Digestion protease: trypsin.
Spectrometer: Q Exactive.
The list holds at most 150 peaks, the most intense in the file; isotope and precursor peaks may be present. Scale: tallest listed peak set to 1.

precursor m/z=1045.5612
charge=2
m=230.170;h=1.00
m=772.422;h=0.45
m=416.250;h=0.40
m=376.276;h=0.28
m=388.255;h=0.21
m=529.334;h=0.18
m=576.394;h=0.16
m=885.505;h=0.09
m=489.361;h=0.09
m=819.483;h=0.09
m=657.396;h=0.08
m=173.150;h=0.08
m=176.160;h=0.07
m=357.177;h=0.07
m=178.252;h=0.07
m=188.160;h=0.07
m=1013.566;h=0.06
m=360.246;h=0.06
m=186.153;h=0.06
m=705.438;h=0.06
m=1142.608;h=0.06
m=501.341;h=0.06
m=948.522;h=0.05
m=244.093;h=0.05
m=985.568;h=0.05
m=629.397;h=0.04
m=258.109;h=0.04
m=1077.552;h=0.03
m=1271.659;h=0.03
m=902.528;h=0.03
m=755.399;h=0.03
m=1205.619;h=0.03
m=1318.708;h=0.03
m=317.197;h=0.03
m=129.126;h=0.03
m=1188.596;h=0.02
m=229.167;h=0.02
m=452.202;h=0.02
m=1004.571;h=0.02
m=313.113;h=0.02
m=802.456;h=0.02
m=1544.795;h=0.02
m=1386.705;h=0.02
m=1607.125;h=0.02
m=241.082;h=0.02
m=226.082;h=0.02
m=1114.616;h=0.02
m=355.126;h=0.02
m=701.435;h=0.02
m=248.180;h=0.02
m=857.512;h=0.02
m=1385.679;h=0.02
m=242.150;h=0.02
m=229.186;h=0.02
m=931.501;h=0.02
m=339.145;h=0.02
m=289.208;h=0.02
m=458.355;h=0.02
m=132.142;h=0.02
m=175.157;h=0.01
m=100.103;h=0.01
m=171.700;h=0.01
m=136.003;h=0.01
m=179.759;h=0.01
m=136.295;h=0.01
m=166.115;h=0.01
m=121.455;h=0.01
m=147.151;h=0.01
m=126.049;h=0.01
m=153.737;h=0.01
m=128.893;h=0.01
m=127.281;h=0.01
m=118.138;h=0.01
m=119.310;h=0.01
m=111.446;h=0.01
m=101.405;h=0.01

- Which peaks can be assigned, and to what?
  * 230.170 = intact tag
* 772.422 = b4
* 416.250 = b1
* 376.276 = y1
* 388.255 = a1
* 529.334 = b2
* 576.394 = y3
* 885.505 = b5
* 489.361 = y2
* 819.483 = y5
* 657.396 = b3
* 357.177 = int. LQD
* 1013.566 = b6
* 705.438 = y4
* 1142.608 = b7
* 501.341 = a2
* 948.522 = y6
* 244.093 = int. QD
* 985.568 = a6
* 629.397 = a3
* 258.109 = int. QE
* 1271.659 = b8
* 755.399 = b4-NH3
* 1205.619 = y8
* 1318.708 = y9
* 129.126 = reporter ion
* 1188.596 = y8-NH3
* 802.456 = y5-NH3
* 1114.616 = a7
* 857.512 = a5
* 242.150 = int. LQ
* 931.501 = y6-NH3

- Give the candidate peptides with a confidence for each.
  [TMT6plex]-WLQDLQEENESLK[TMT6plex], 0.99

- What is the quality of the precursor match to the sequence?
  By calculation the m/z is 1045.5621, which means an error of -0.9 ppm.

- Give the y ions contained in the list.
  y1, y2, y3, y4, y5, y6, y8 and y9.

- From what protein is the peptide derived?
  Kinectin (KTN1, Q86UP2), residues 896 to 908.